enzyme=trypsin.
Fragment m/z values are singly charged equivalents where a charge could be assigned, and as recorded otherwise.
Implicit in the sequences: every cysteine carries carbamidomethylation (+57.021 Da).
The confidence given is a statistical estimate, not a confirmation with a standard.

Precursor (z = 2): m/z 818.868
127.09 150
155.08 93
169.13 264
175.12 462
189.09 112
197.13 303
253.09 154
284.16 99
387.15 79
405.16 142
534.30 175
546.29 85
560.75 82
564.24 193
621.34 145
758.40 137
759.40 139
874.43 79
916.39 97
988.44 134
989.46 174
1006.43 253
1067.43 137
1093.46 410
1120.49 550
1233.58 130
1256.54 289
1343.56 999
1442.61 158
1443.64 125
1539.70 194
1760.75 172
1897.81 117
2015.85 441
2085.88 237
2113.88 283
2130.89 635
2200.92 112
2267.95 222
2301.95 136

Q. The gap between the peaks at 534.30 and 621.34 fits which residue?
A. The gap comes to 87.04. The residue that fits is serine (S), residue mass 87.03.

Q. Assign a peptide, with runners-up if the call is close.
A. STDTLMDDHSPVYR
Posterior probability: 99%

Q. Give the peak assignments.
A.
- y1, 175.12
- b2, 189.09
- b4-H2O, 387.15
- b4, 405.16
- y4, 534.30
- y5, 621.34
- y6, 758.40
- y8, 988.44

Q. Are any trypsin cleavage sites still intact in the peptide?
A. It has none.

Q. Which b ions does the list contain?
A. b2 and b4.

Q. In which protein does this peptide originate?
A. dynamin GTPase (LOC113508433, A0A7E5X4C8, Trichoplusia ni), residues 514 to 527.